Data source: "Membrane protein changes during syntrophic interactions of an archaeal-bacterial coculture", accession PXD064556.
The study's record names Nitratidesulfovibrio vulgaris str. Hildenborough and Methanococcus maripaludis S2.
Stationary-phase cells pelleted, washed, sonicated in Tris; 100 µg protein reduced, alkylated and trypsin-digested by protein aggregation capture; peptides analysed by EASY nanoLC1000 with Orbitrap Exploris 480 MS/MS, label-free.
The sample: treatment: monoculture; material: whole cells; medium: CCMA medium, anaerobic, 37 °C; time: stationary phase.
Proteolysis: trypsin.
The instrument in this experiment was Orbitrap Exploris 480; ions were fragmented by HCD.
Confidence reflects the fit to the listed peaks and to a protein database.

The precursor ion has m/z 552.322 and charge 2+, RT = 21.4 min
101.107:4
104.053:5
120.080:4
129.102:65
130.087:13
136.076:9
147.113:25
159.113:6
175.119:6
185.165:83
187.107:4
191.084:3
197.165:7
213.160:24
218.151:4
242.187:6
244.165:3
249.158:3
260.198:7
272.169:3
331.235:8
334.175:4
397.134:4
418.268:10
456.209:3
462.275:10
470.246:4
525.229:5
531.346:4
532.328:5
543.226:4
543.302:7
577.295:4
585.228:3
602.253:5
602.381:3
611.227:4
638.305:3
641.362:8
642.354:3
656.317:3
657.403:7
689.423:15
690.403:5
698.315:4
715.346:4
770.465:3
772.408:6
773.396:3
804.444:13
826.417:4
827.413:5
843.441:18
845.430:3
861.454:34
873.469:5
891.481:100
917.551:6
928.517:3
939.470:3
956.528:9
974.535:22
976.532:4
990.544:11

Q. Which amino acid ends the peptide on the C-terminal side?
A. Lysine, written K.

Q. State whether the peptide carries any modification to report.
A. No, nothing to report.

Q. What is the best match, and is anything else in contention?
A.
  LVSDGTLSIAK (0.99)

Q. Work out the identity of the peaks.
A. 101.107 [Imm-K] | 129.102 [y1-H2O+] | 130.087 [y1-NH3+] | 147.113 [y1+] | 159.113 [int(VS-CO)] | 185.165 [a2+] | 187.107 [int(VS)] | 213.160 [b2+] | 218.151 [y2+] | 331.235 [y3+] | 418.268 [y4+] | 531.346 [y5+] | 689.423 [y7+] | 773.396 [b8+] | 804.444 [y8+] | 873.469 [y9-H2O+] | 891.481 [y9+] | 990.544 [y10+]

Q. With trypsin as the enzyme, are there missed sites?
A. Count: 0.